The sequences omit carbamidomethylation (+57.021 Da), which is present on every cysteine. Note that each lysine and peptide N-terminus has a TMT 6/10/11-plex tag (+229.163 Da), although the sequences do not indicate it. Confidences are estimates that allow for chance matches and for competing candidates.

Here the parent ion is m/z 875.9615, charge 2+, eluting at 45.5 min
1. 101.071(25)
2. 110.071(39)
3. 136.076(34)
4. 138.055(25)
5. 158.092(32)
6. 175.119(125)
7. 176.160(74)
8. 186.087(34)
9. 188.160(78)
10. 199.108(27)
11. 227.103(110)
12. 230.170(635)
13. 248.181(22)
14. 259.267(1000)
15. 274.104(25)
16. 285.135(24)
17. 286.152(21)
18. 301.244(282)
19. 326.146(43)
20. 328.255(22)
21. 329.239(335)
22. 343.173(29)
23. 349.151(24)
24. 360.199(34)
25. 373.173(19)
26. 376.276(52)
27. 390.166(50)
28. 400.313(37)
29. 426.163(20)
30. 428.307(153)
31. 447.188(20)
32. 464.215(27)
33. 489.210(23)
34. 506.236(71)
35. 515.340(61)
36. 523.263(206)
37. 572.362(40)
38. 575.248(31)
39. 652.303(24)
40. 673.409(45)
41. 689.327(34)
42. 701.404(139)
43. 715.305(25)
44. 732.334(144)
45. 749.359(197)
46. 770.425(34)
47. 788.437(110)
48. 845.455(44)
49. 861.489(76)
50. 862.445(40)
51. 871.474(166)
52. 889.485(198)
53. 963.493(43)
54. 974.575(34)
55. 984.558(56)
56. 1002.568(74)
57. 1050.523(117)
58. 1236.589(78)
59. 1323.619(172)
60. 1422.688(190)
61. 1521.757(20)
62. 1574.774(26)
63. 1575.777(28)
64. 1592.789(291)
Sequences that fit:
1) VVSGESTIPEYGQR	0.99
Chemical formula: C73[13C]4H124N19[15N]O26
Calculated monoisotopic mass: 1749.9100 Da
Explained intensity: 70%
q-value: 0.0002
From protein: Gluconeogenesis factor (mgfK, O06974)
Location: 142-155
Protein's organism: Bacillus subtilis
Measured neutral mass: 1749.908 Da
Stretches of unproven order: G12-Q13
Assigned peaks:
230.170  tag ion
329.239  b1
301.244  a1
523.263  y4
889.485  b7
749.359  y6
1422.688  y13
1323.619  y12
871.474  b7-18
428.307  b2
732.334  y6-17
701.404  b5
175.119  y1
1050.523  y9
788.437  b6
227.103  int(PE)
1236.589  y11
861.489  a7
1002.568  b8
506.236  y4-17
515.340  b3
984.558  b8-18
390.166  int(PEY)
673.409  a5
963.493  y8
862.445  y7
572.362  b4
400.313  a2
136.076  Imm-Y
186.087  int(GQ)
770.425  b6-18
974.575  a8
360.199  y3
158.092  y1-17
575.248  int(PEYGQ)
343.173  y3-17
199.108  int(PE-28)
101.071  Imm-Q
274.104  int(SGE)
349.151  int(YGQ)
652.303  y5
286.152  y2-17
447.188  int(PEYG)
373.173  int(VSGE)

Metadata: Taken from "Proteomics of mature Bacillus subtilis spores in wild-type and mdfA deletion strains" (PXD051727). The analysed material came from Bacillus subtilis PY79. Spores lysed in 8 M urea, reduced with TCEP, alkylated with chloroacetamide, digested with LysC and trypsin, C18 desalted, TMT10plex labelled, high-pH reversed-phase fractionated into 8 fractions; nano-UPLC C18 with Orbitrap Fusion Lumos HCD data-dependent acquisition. Conditions of this sample: strain: PY79; material: mature spores; extract: high pH reversed-phase peptide fraction; fraction: 2. Proteolysis was carried out with trypsin.